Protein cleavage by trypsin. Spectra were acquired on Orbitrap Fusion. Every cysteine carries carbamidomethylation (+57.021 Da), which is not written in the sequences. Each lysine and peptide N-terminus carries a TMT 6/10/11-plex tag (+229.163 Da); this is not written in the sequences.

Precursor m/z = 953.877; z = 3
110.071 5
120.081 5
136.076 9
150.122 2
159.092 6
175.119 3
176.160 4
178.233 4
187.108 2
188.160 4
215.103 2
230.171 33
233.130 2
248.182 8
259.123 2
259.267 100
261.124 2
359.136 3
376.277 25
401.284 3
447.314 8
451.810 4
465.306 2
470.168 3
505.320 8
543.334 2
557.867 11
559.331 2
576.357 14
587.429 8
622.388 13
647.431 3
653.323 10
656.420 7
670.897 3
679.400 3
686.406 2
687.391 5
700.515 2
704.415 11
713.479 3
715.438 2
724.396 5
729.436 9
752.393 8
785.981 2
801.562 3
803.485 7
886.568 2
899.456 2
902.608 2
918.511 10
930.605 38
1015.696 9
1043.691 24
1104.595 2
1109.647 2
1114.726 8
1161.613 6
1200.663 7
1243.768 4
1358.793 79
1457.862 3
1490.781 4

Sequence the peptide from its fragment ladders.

Precursor m/z 953.877 at 3+ works out to 2858.609 Da neutral mass.

y series, read from the C-terminus, starting from water plus a proton (19.018):
y1 376.277: +357.259 = K(+229.16)
y2 505.320: +129.043 = E
y3 576.357: +71.037 = A
y4 704.415: +128.058 = Q
y5 803.485: +99.070 = V
y6 918.511: +115.026 = D
y7 1104.595: +186.084 = W
y8 1161.613: +57.018 = G
From: last y ion; to: whole peptide (MH+); difference: 1698.00 = an open gap

b-ion ladder, read starting at the N-terminus, from a single proton (1.007):
b1 587.429: +586.422 = K(+229.16) with the terminal +229.16
b2 700.515: +113.086 = L/I
b3 801.562: +101.047 = T
b4 930.605: +129.043 = E
b5 1043.691: +113.086 = L/I
b6 1114.726: +71.035 = A
b7 1243.768: +129.042 = E
b8 1358.793: +115.025 = tentatively D
b9 1457.862: +99.069 = V

Across the two ladders, b 1457.862 to the complement of y 1161.613: 241.15 = possibly L/I + Q

That gives KLTELAE<115.025>V<241.15>GWDVQAEK; these steps do not settle the rest. Mass does not tell L from I, so L stands for either.

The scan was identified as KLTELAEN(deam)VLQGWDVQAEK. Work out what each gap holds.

- N(deam): calculated 115.027, observed 115.025
- LQ: calculated 241.143, observed 241.15
Peptide mass: 2858.600 Da (calculated).

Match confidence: 98%
Peak annotations: 376.277 is y1, 505.320 is y2, 576.357 is y3, 704.415 is y4, 803.485 is y5, 918.511 is y6, 1104.595 is y7, 1161.613 is y8, 587.429 is b1, 700.515 is b2, 801.562 is b3, 401.284 is b3 2+, 930.605 is b4, 1043.691 is b5, 1114.726 is b6, 557.867 is b6 2+, 1243.768 is b7, 622.388 is b7 2+, 1358.793 is b8, 1457.862 is b9, 729.436 is b9 2+, 785.981 is b10 2+, 559.331 is y3-NH3, 686.406 is y4-H2O, 687.391 is y4-NH3, 670.897 is b8-H2O 2+, 902.608 is a4, 1015.696 is a5, 187.108 is internal N(deam)V-CO, 215.103 is internal N(deam)V, 359.136 is internal GWD, 159.092 is immonium W, 230.171 is cleaved tag